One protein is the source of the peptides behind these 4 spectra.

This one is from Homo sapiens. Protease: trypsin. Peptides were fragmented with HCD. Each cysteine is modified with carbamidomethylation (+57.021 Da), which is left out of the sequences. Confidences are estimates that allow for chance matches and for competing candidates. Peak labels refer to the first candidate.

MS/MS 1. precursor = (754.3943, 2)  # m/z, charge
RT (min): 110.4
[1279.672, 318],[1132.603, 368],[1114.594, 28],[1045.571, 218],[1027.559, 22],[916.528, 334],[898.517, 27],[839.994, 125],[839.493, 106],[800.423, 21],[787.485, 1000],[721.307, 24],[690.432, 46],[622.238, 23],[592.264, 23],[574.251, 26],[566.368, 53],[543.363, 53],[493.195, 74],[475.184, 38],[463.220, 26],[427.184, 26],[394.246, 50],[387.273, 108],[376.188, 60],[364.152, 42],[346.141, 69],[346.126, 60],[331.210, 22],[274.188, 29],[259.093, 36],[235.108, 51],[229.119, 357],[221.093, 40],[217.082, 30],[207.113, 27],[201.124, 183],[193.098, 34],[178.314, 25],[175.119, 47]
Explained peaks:
* 787.485 = y7
* 1132.603 = y10
* 229.119 = b2
* 916.528 = y8
* 1279.672 = y11
* 1045.571 = y9
* 201.124 = a2
* 387.273 = y3
* 493.195 = internal-EFSE
* 346.141 = internal-EFS-H2O
* 376.188 = b3
* 346.126 = internal-SEE
* 543.363 = y5
* 235.108 = internal-FS
* 394.246 = y7++
* 175.119 = y1
* 690.432 = y6
* 364.152 = internal-EFS
* 259.093 = internal-EE
* 217.082 = internal-SE
* 274.188 = y2
* 1114.594 = y10-H2O
* 207.113 = internal-FS-CO
* 898.517 = y8-H2O
* 574.251 = b5-H2O
* 463.220 = b4
* 721.307 = b6
* 592.264 = b5
* 1027.559 = y9-H2O
Candidate: VEFSEEPFGVIVR
Estimated confidence: 99%
Runners-up: none

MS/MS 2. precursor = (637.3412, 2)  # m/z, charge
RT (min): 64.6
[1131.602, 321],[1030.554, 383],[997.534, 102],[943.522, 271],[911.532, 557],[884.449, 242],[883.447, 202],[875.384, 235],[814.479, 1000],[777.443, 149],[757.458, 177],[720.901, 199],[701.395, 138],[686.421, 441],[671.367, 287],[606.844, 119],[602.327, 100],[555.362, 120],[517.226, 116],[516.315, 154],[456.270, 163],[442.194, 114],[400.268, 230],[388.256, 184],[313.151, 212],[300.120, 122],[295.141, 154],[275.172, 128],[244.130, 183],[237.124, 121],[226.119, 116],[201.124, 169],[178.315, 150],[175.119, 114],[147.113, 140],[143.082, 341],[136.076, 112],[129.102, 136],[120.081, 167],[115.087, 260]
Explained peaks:
* 814.479 = y8
* 686.421 = y6
* 1030.554 = y10
* 143.082 = b1
* 1131.602 = y11
* 943.522 = y9
* 115.087 = a1
* 313.151 = b3-H2O
* 388.256 = y3
* 244.130 = b2
* 757.458 = y7
* 516.315 = y4
* 147.113 = y1
* 129.102 = y1-H2O
* 275.172 = y2
* 517.226 = b5
* 226.119 = b2-H2O
* 442.194 = b4-H2O
Candidate: (carb)-VTSEGAGLQLQK
Estimated confidence: 85%
Runners-up: none

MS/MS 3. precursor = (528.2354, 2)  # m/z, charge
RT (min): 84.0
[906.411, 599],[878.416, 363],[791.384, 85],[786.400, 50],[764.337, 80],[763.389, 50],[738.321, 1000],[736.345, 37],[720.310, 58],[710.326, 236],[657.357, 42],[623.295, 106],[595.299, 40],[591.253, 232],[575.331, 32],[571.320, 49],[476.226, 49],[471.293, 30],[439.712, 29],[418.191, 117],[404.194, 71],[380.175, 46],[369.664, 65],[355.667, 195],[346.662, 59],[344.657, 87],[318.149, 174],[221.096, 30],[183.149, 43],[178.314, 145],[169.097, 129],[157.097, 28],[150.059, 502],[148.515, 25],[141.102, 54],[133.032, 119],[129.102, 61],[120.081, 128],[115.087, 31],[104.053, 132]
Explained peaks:
* 738.321 = b6
* 906.411 = b8
* 150.059 = y1
* 878.416 = a8
* 710.326 = a6
* 591.253 = b5
* 318.149 = y3
* 104.053 = M immonium
* 169.097 = internal-PA
* 120.081 = F immonium
* 418.191 = b7++
* 369.664 = b6++
* 720.310 = b6-H2O
* 141.102 = internal-PA-CO
* 476.226 = b4
* 736.345 = y6
* 221.096 = y2
Candidate: DGFRDFPAM
Estimated confidence: 99%
Runners-up: none

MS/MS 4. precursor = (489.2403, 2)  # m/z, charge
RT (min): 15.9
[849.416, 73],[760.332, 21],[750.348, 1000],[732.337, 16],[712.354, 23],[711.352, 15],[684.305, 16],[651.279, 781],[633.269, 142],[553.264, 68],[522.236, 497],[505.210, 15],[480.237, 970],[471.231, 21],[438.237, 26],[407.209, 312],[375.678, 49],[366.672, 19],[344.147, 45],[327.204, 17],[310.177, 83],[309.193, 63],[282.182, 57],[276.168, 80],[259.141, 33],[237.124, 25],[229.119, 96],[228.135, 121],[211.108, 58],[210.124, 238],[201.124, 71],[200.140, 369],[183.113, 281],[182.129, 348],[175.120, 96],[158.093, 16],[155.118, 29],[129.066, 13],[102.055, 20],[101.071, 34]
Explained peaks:
* 750.348 = y6
* 480.237 = prec-H2O++
* 651.279 = y5
* 522.236 = y4
* 200.140 = a2
* 407.209 = y3
* 210.124 = b2-H2O
* 633.269 = y5-H2O
* 228.135 = b2
* 229.119 = internal-VE
* 175.120 = y1
* 310.177 = b3-NH3
* 276.168 = y2
* 849.416 = y7
* 201.124 = internal-VE-CO
* 553.264 = b5-H2O
* 309.193 = b3-H2O
* 211.108 = b2-NH3
* 375.678 = y6++
* 344.147 = internal-VEN(deam)
* 101.071 = a1
* 259.141 = y2-NH3
* 438.237 = b4-H2O
* 102.055 = E immonium
* 366.672 = y6-H2O++
* 327.204 = b3
* 158.093 = y1-NH3
* 732.337 = y6-H2O
* 684.305 = b6-H2O
* 505.210 = y4-NH3
Candidate: QVVEN(deam)MTR
Estimated confidence: 99%
Runners-up: none

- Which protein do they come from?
  Lysosomal alpha-glucosidase (GAA, P10253).

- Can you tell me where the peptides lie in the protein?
  VEFSEEPFGVIVR (211-223), QVVENMTR (386-393), DGFRDFPAM (419-427), VTSEGAGLQLQK (892-903).

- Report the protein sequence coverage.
  Coverage by residue: 42 of 952 (4%).